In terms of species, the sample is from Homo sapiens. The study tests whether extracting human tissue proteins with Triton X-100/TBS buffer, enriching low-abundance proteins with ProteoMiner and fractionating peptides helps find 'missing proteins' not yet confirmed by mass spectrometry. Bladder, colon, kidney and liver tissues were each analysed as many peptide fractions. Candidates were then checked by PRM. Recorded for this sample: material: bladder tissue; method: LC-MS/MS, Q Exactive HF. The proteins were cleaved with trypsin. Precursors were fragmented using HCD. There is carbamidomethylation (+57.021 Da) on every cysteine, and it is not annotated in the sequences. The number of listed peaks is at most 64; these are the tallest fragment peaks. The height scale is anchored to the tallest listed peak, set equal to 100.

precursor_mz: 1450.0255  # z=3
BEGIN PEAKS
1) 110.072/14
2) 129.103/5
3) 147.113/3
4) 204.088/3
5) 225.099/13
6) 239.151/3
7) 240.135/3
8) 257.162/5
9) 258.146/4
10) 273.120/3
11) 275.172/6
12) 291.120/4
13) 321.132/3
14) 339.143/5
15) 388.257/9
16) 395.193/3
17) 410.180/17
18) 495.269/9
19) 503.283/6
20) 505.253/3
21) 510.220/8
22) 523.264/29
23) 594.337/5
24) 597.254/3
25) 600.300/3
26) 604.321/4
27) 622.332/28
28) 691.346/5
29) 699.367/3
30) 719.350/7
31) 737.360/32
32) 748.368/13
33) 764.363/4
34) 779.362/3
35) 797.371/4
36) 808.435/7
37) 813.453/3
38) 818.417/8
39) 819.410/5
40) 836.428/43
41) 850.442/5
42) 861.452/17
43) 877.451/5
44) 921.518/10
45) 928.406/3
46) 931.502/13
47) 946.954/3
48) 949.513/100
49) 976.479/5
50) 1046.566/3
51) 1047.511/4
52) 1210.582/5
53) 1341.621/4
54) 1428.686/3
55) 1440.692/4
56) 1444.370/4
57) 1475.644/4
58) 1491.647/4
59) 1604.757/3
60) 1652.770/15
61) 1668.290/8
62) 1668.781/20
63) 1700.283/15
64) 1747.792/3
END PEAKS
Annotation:
mz,ion
147.113,y1
275.172,y2
388.257,y3
503.283,y4
691.346,y6
748.368,y7
861.452,y8
976.479,y9
1047.511,y10
1210.582,y11
1341.621,y12
1440.692,y13
1652.770,y15
1700.283,y31^2+
225.099,b2
339.143,b3
410.180,b4
523.264,b5
622.332,b6
737.360,b7
836.428,b8
949.513,b9
1046.566,b10
946.954,b18^2+
129.103,y1-18
257.162,y2-18
258.146,y2-17
1668.290,y31-64^2+
321.132,b3-18
505.253,b5-18
604.321,b6-18
719.350,b7-18
818.417,b8-18
931.502,b9-18
495.269,a5
594.337,a6
808.435,a8
921.518,a9
1428.686,precursor-64^3+
273.120,SNA internal
395.193,PPEA internal
510.220,PPEAD internal
597.254,PPEADS internal
110.072,immonium H
1668.781,y31-64^2+ iso1
Top candidate: HSNALVDVLPPEADSSIM(ox)MLTSDQKPDVMYADIGGMDIQK
Assignment confidence: 80%
Could also be: HSNALVDVLPPEADSSIMM(ox)LTSDQKPDVMYADIGGMDIQK, 15%
These differ only in where the modification sits.